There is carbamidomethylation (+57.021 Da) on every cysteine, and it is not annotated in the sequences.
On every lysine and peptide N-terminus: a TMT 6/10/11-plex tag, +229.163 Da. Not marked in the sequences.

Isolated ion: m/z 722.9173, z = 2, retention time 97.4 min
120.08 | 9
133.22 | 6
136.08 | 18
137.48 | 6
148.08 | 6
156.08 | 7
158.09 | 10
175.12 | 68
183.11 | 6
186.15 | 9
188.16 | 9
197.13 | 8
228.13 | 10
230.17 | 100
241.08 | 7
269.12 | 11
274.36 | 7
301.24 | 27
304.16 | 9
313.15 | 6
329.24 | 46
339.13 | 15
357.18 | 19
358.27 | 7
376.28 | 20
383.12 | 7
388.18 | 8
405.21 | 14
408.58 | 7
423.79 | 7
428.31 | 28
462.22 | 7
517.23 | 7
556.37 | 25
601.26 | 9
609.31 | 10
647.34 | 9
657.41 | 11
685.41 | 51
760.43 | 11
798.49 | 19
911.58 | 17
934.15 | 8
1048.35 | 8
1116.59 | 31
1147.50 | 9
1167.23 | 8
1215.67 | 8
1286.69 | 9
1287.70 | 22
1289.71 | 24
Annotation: 158.09: y1-NH3; 175.12: y1; 228.13: int(VQ); 230.17: intact tag; 301.24: a1; 304.16: y2; 329.24: b1; 357.18: int(VQE); 388.18: y3-NH3; 405.21: y3; 428.31: b2; 517.23: y4-NH3; 556.37: b3; 647.34: y5; 657.41: a4; 685.41: b4; 760.43: y6; 798.49: b5; 911.58: b6; 1116.59: y9
Peptide call: VVQEILETER, probability 0.99
PTMs: only the fixed ones
Formula: C60[13C]4H110N15[15N]O21
Calculated mass: 1443.8136 Da
Intensity explained: 63%
Cleavages seen: 9 of 9
Taxon: Mus musculus
Measured neutral mass: 1443.820 Da

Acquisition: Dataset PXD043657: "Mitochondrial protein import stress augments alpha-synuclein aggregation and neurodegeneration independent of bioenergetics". In terms of species, the sample is from Mus musculus. The sample: material: spinal cord, Triton X-100 insoluble fraction; extract: 0.5% Triton X-100 insoluble fraction. Enzyme used for proteolysis: trypsin. Instrument of acquisition: Orbitrap Fusion Lumos.